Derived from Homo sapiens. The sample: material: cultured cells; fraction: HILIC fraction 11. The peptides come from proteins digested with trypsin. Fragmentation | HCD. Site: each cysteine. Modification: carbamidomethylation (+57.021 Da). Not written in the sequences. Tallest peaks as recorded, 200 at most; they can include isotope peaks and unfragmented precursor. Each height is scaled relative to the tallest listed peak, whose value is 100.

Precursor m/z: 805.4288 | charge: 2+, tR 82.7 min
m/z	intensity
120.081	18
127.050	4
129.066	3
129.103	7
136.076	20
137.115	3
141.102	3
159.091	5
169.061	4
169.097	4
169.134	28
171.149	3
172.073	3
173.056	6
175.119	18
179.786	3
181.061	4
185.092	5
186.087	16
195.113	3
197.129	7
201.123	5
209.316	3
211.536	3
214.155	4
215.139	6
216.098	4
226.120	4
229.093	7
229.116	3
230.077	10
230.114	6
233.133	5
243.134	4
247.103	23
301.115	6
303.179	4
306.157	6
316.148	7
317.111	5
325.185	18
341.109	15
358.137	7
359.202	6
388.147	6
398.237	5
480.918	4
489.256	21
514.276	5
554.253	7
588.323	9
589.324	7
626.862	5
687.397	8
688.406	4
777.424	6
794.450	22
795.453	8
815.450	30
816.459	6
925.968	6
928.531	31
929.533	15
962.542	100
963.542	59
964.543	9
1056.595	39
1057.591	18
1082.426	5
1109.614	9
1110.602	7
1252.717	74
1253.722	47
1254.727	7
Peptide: GN(+0.98)GQPVQLQVVWQR
P(correct): 99%
Other contenders: nothing close
Formula: C71H112N22O21; Monoisotopic mass: 1608.8372 Da; Cleavages seen: 11 of 13; Species: Homo sapiens; Observed mass: 1608.843 Da; Order taken from the database: G1-N2, P5-V6
Labelled peaks: {"159.09": "W immonium", "173.06": "b2", "175.12": "y1", "230.08": "b3", "301.12": "internal-N(+0.98)GQ", "303.18": "y2", "325.19": "internal-QPV", "341.11": "b4-NH3", "358.14": "b4", "489.26": "y3", "554.25": "b6", "588.32": "y4", "589.32": "y4 M+1", "626.86": "y10^2+", "687.40": "y5", "688.41": "y5 M+1", "815.45": "y6", "816.46": "y6 M+1", "928.53": "y7", "929.53": "y7 M+1", "1056.60": "y8", "1057.59": "y8 M+1", "1252.72": "y10", "1253.72": "y10 M+1", "1254.73": "y10 M+2"}